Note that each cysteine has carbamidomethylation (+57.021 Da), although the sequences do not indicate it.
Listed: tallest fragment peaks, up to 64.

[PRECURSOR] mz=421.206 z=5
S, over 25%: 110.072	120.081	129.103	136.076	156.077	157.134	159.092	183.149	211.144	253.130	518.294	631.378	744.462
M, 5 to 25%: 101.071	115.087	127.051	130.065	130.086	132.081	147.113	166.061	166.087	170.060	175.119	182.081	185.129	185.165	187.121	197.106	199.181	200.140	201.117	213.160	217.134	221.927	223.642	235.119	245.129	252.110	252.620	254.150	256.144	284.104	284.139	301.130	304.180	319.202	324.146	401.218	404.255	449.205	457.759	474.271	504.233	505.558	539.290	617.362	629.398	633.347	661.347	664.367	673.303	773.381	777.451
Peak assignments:
110.072  Imm-H
120.081  Imm-F
156.077  y1
159.092  Imm-W
235.119  y2-H2O
252.620  y4++
253.130  y2
449.205  y12+++
474.271  b4
504.233  y4
673.303  y12++
Best match: TKPFPWGDGNHTLFHNPH - probable
Molecular formula: C98H132N28O25 | Calculated mass: 2100.9918 Da | Intensity explained: 30% | Bonds covered: 5 of 17 | Protein's organism: Homo sapiens | Order not shown by the fragments: T1-F4, P5-W6, G7-F14, H15-N16

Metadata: In terms of species, the sample is from Homo sapiens. Sample conditions: material: bladder tissue; method: LC-MS/MS, Q Exactive HF. Fragmented using HCD.